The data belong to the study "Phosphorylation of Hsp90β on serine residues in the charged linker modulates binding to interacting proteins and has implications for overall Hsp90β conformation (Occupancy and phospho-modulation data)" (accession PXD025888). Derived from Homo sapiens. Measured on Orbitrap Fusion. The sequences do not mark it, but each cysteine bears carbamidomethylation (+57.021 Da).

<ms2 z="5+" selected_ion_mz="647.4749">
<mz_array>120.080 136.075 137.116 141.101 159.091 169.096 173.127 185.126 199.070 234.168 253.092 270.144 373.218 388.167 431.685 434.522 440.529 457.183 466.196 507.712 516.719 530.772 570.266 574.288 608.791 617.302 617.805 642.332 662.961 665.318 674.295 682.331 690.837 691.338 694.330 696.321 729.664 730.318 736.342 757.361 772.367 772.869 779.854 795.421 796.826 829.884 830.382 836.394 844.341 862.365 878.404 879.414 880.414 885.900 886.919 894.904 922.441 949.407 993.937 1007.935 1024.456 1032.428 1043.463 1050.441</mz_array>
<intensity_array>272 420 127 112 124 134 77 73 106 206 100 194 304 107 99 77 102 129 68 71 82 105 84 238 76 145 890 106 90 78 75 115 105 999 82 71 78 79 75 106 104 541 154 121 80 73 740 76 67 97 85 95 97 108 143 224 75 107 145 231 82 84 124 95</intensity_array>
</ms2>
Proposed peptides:
#1 K[Label:13C(6)15N(2)]PHDCESSTVS[Phospho]EEDYFSSHR[Label:13C(6)15N(4)]DELQSR[Label:13C(6)15N(4)] - 0.95
PTMs: a heavy SILAC label on K1, phosphorylation on S11, a heavy SILAC label on R20 and a heavy SILAC label on R26 | Elemental formula: C110[13C]18H194N29[15N]10O54PS | Mass error: -0.6 ppm | Share of listed intensity explained: 60% | From protein: Protein FAM83D (FAM83D, Q9H4H8) | Organism: Homo sapiens | Measured neutral mass: 3232.338 Da
Peak assignments:
120.080	immonium F
136.075	immonium Y
185.126	y1
234.168	b2
253.092	HD internal
388.167	b6^2
431.685	b7^2
466.196	b8-18^2
516.719	b9-18^2
530.772	y8^2
574.288	y9^2
617.805	y10^2
674.295	b12-98^2
682.331	y11-18^2
691.338	y11^2
757.361	y6
772.869	y12^2
830.382	y13^2
844.341	b7-18
862.365	b7
885.900	y14-18^2
894.904	y14^2
993.937	y16-98^2
1032.428	b9-18
1043.463	y17-98^2
1050.441	b9